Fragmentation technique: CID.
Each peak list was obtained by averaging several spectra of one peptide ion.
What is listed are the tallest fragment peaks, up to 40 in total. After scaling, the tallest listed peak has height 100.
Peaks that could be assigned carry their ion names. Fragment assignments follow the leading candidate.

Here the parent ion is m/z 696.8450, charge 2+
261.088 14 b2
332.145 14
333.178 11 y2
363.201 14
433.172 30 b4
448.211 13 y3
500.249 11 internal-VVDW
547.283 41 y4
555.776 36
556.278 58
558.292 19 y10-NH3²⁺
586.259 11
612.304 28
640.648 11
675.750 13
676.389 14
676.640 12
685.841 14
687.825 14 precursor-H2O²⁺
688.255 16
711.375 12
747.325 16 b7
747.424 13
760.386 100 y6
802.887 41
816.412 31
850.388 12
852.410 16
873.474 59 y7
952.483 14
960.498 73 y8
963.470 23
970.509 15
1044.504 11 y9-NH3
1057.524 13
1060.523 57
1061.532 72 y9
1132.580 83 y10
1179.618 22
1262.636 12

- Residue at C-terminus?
  The residue is lysine (K).

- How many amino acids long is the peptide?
  12 residues in total.

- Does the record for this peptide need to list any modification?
  None to report.

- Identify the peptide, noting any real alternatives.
  MEATSINVVDWK
ID confidence: 99%

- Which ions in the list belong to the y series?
  y2, y3, y4, y6, y7, y8, y9 and y10.

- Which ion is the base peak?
  mz=760.386; ion=y6; description=the last 6 residues (NVVDWK), charge 1+

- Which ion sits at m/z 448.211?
  The peak at m/z 448.211 comes from y3, that is, the last 3 residues (DWK), charge 1+.